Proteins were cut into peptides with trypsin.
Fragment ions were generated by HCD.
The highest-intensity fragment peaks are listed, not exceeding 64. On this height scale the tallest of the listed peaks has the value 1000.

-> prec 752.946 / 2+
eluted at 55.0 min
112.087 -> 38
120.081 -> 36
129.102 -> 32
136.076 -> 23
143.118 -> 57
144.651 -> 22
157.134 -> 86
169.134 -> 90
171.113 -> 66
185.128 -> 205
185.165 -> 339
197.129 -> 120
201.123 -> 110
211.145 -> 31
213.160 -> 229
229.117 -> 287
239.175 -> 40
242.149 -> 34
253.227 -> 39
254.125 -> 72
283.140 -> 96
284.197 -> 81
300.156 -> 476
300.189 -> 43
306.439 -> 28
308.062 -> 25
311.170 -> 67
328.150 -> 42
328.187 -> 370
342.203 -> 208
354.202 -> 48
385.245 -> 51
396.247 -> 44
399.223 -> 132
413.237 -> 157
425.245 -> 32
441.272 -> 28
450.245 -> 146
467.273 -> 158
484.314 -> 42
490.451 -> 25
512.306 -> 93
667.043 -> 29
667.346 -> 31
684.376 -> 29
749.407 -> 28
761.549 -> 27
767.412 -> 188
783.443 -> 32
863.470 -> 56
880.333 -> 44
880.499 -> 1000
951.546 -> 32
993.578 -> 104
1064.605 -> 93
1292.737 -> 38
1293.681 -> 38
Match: VLDLAIPVNRPGQL
Assignment confidence: 35%
Lower-ranked matches: VLDLAIPVNRPGQI (confidence 30%); VLDLALPVNRPGQL (confidence 30%)
The sequence fits with Ile and with Leu.
Observed mass: 1503.877 Da
Annotation (top candidate):
| m/z | ion |
|---|---|
| 880.499 | y8 |
| 300.156 | y3-NH3 |
| 328.187 | b3 |
| 185.165 | a2 |
| 229.117 | internal LD |
| 213.160 | b2 |
| 342.203 | internal LDL |
| 185.128 | internal LA |
| 467.273 | internal PVNR |
| 413.237 | internal LDLA |
| 197.129 | internal PV |
| 201.123 | internal LD-CO |
| 993.578 | y9 |
| 283.140 | internal PGQ |
| 512.306 | b5 |
| 1064.605 | y10 |
| 169.134 | internal PV-CO |
| 157.134 | internal LA-CO |
| 311.170 | internal PVN |
| 863.470 | y8-NH3 |
| 300.189 | a3 |
| 484.314 | a5 |
| 112.087 | imm R-NH3 |
| 1292.737 | y12 |
| 242.149 | y2-H2O |
| 783.443 | y7 |
| 211.145 | internal IP |
| 667.346 | y6-NH3 |
| 684.376 | y6 |
| 441.272 | b4 |